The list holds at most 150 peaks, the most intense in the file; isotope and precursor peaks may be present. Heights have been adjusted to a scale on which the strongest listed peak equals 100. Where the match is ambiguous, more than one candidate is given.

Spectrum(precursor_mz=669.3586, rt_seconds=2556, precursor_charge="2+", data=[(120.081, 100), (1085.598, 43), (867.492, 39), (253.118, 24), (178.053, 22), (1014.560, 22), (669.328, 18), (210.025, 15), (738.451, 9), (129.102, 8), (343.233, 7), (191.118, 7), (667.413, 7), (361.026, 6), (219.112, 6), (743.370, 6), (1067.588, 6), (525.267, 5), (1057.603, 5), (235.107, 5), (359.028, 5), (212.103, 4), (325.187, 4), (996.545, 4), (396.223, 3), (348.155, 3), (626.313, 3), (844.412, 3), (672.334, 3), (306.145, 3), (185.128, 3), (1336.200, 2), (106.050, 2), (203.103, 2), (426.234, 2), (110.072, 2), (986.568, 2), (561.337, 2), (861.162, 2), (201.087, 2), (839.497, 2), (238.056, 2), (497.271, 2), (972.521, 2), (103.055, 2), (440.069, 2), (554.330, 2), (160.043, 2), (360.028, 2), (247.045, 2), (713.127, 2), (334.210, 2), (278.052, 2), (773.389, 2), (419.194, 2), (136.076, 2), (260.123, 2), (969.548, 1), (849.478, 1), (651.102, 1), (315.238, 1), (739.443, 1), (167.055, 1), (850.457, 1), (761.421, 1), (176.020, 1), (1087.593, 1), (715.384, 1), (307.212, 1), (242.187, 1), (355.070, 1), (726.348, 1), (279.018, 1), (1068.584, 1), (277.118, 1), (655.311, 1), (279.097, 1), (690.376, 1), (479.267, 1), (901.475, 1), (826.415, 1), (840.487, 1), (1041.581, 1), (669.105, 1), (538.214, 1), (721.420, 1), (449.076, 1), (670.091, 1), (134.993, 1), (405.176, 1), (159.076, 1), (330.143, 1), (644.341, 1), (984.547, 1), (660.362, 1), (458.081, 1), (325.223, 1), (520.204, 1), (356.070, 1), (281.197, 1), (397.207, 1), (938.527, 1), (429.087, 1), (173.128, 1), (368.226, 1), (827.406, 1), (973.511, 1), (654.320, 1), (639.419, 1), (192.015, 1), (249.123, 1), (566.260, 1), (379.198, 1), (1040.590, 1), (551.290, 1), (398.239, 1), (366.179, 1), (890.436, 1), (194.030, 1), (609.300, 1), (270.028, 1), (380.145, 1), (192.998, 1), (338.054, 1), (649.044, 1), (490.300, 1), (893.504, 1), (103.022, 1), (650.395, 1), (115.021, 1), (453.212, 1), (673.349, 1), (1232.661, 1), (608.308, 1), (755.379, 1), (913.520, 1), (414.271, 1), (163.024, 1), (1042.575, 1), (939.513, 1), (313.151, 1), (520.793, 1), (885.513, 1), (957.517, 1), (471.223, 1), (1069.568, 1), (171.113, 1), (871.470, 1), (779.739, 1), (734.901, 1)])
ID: KITPNLAEFAFS
Certainty: 99%
Chemical formula: C63H96N14O18; Theoretical neutral mass: 1336.7027 Da; Mass error: -0.0 ppm; Intensity explained: 65%; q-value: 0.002; Source protein: Alpha-1-antitrypsin (SERPINA1, P01009); Position in protein: 49-60; Species: Homo sapiens; Precursor neutral mass: 1336.703 Da
Explained peaks: y1+ 106.050, y2+ 253.118, y4+ 471.223, b2+ 242.187, b3+ 343.233, b5+ 554.330, b6+ 667.413, b6++ 334.210, b7+ 738.451, b8+ 867.492, b9+ 1014.560, b10+ 1085.598, b11+ 1232.661, y2-H2O+ 235.107, y3-H2O+ 306.145, y4-H2O+ 453.212, b3-H2O+ 325.223, b7-NH3+ 721.420, b8-H2O+ 849.478, b9-H2O+ 996.545, b10-H2O+ 1067.588, a3+ 315.238, a6+ 639.419, a8+ 839.497, a9+ 986.568, a10+ 1057.603, internal-LA 185.128, internal-FA-CO 191.118, internal-AE 201.087, internal-PN 212.103, internal-FA 219.112, internal-EF-CO 249.123, internal-EF 277.118, internal-TPN 313.151, internal-PNL 325.187, internal-AEF-H2O 330.143, internal-AEF 348.155, internal-FAF 366.179, internal-PNLA 396.223, internal-AEFA 419.194, internal-ITPN 426.234, internal-PNLAE 525.267, internal-PNLAEF 672.334, immonium F 120.081, b10-H2O+ M+1 1068.584

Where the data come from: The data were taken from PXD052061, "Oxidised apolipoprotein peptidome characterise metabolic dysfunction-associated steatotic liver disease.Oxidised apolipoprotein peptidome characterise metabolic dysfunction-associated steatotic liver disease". The analysed material came from Homo sapiens. Conditions of this sample: material: serum. No digest: the peptides were measured without adding a protease. Which instrument? Q Exactive.